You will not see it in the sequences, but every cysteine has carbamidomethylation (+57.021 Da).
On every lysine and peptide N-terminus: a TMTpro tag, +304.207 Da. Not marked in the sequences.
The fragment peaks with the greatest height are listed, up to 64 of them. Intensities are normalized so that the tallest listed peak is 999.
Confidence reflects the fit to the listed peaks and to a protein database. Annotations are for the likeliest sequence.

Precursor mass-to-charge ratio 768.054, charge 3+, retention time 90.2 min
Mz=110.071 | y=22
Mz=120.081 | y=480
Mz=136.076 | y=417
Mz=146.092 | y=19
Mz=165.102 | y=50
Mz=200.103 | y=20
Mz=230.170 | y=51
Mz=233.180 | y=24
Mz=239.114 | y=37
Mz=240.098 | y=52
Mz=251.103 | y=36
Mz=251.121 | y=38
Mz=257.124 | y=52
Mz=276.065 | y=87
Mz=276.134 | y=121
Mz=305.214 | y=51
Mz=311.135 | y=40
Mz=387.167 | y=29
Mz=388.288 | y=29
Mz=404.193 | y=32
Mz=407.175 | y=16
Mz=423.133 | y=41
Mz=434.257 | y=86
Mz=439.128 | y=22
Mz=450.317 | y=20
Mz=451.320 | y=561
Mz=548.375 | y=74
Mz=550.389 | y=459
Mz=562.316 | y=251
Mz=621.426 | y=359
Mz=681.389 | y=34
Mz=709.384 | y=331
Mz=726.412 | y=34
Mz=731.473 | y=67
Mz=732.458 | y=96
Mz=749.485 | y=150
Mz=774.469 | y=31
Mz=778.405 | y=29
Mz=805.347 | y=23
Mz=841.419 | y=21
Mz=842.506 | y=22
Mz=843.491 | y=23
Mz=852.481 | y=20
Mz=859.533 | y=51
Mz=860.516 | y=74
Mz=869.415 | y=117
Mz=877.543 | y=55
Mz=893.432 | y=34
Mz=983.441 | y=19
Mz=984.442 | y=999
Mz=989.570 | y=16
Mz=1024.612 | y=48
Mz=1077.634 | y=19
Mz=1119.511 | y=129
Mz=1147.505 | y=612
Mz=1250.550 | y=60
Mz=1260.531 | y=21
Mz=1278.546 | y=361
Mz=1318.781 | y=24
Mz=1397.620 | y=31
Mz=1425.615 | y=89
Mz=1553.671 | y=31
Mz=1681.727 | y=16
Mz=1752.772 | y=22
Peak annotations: 120.081 (imm F) | 136.076 (imm Y) | 200.103 (int(QA)) | 257.124 (int(QQ)) | 276.065 (int(CD)) | 276.134 (int(QF)) | 305.214 (whole tag) | 404.193 (int(FQQ)) | 407.175 (int(MFQ)) | 423.133 (int(FCD)) | 434.257 (b1) | 439.128 (int(CDY)) | 451.320 (y1) | 550.389 (y2) | 562.316 (b2) | 621.426 (y3) | 681.389 (a3) | 709.384 (b3) | 731.473 (y4-H2O) | 732.458 (y4-NH3) | 749.485 (y4) | 841.419 (a4) | 860.516 (y5-NH3) | 869.415 (b4) | 877.543 (y5) | 984.442 (b5) | 1024.612 (y6) | 1119.511 (a6) | 1147.505 (b6) | 1250.550 (a7) | 1260.531 (b7-H2O) | 1278.546 (b7) | 1397.620 (a8) | 1425.615 (b8) | 1553.671 (b9) | 1681.727 (b10) | 1752.772 (b11)
Match: EQFCDYMFQQAVK (confidence 0.99)
Mods: only the fixed ones | Formula: C91[13C]14H158N20[15N]4O29S2 | Theoretical neutral mass: 2301.1419 Da | Bonds covered: 12 of 12 | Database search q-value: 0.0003 | Protein's organism: Rattus norvegicus | Neutral mass: 2301.140 Da | Order taken from the database: none

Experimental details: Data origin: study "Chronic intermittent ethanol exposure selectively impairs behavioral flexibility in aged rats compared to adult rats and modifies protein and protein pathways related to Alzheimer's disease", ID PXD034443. In terms of species, the sample is from Rattus norvegicus. Conditions of this sample: material: hippocampus; time: young adult (8 weeks old at start); tmt mix: ethanol gavage and water gavage rats; fraction: 4. Protein cleavage by trypsin. Instrument of acquisition: Q Exactive HF.